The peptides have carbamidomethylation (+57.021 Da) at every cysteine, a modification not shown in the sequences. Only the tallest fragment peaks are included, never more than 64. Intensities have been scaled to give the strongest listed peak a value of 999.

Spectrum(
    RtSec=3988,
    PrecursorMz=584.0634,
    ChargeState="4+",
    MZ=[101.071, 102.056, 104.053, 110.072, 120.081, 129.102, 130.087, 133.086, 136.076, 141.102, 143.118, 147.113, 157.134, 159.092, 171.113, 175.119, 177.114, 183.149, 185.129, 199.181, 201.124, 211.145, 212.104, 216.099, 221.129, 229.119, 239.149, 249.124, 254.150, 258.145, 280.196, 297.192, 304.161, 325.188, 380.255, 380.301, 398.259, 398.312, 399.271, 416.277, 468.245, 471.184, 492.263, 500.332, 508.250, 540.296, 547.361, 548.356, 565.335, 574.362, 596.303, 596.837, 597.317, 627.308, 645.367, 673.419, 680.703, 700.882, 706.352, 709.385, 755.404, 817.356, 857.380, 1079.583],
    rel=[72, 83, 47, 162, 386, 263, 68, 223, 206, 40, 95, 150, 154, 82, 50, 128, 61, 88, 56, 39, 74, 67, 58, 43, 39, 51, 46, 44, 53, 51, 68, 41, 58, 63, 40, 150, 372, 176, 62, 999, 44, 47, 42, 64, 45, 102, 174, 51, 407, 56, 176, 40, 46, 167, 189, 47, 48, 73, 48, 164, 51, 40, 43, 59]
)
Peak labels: y1+ +R (175.119), y2+ +E (304.161), y5+ +PPE (627.308), y6+ +K (755.404), y10+ (1079.583), y10++ (540.296), y11++ +L (596.837), y12++ +P (645.367), y13-H2O++ (700.882), imm(Q) (101.071), imm(E) (102.056), imm(M) (104.053)
Plausible peptides:
1. [Carbamyl]-M[Oxidation]GLVDQLVEPLGPGLKPPEER	90%
Molecular formula: C102H169N27O33S | Precursor error: +6.3 ppm | Cleavages seen: 7 of 20 | From protein: Trifunctional enzyme subunit alpha, mitochondrial (HADHA, P40939) | Location: 215-235 | Species: Homo sapiens | Precursor neutral mass: 2332.224 Da | Stretches of unproven order: M1-E9, G12-L15, P17-E19

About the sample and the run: Organism of origin: Homo sapiens. Experimental condition: material: liver tissue; method: LC-MS/MS, Q Exactive HF. Proteins were cut into peptides with trypsin. The fragments were produced by HCD.